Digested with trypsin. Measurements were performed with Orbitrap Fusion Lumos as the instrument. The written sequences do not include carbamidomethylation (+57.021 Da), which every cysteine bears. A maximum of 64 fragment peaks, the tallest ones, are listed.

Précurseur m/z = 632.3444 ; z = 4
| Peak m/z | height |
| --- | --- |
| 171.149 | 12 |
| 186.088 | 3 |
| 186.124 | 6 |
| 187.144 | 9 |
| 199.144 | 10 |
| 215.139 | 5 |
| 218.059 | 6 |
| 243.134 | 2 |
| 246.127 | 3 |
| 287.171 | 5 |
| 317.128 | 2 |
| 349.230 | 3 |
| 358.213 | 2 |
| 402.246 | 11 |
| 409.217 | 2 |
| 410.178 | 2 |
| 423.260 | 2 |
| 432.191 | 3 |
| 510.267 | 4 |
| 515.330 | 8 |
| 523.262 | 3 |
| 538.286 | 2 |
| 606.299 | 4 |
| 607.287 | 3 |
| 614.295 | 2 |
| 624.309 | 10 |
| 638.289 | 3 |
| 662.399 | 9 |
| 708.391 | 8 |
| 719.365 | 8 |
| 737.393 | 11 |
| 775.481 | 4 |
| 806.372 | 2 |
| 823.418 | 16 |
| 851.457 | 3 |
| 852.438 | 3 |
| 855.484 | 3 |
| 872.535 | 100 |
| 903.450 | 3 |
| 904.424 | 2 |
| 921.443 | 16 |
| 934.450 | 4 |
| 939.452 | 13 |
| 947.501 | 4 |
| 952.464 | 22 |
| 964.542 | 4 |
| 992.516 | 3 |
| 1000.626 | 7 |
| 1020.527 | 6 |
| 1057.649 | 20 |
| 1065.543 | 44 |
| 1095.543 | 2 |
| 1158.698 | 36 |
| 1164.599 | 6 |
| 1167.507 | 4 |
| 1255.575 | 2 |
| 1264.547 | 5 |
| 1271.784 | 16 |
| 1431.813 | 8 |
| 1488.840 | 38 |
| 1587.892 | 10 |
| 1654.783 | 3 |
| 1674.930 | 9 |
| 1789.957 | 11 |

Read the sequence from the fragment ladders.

Given a precursor m/z of 632.3444 and a charge of 4+, the neutral mass equals 2525.348 Da.

The y ions, taken from the C-terminus, build up from water plus a proton (19.018):
y(n) 402.246: +383.228 = residues not identified by this step
y(n) 515.330: +113.084 = L/I
y(n) 662.399: +147.069 = F
y(n) 775.481: +113.082 = L/I
y(n) 872.535: +97.054 = P
y(n) 1000.626: +128.091 = K
y(n) 1057.649: +57.023 = G
y(n) 1158.698: +101.049 = T
y(n) 1271.784: +113.086 = L/I
y(n) 1431.813: +160.029 = C(+57.02)
y(n) 1488.840: +57.027 = G
y(n) 1587.892: +99.052 = V
y(n) 1674.930: +87.038 = S
y(n) 1789.957: +115.027 = a gap consistent with D
End of the y ladder to MH+: 736.40 = residues not identified by this step

b series from the N-terminal end, starting value H+ (1.007):
b2 215.139: +214.132 = possibly L/I + T
b4 409.217: +194.078 = possibly G + H
b5 510.267: +101.050 = T
b6 624.309: +114.042 = N
b7 737.393: +113.084 = L/I
b9 939.452: +202.059 = possibly A + M, or D + S
b(n) 1095.543: +156.091 = possibly R, or G + V
b(n) 1255.575: +160.032 = C(+57.02)

That gives <214.132><194.078>TNL<115.027>SVGCLTGKPLFL<383.228>; these steps do not settle the rest. L stands for leucine or isoleucine, which have the same mass.

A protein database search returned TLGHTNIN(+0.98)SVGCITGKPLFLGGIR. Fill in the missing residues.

214.132 Da is TL, whose residues add up to 214.132.
194.078 Da is GH, whose residues add up to 194.080.
115.027 Da is N(+0.98), whose residues add up to 115.027.
383.228 Da is GGIR, whose residues add up to 383.228.
Whole peptide: calculated 2525.342 Da, measured 2525.348.

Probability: 98%
Marked peaks:
872.535: y8
1488.840: y14
1158.698: y11
1057.649: y10
1271.784: y12
921.443: b9-18
939.452: b9
1789.957: y17
402.246: y4
737.393: b7
624.309: b6
1587.892: y15
662.399: y6
187.144: a2
1674.930: y16
1431.813: y13
515.330: y5
1000.626: y9
218.059: internal GC
186.124: internal GK
215.139: b2
287.171: internal TGK
510.267: b5
606.299: b6-18
775.481: y7
432.191: internal GCIT
607.287: b6-17
1255.575: b12
409.217: b4
358.213: internal PLF
317.128: internal VGC
1095.543: b11
410.178: internal GHTN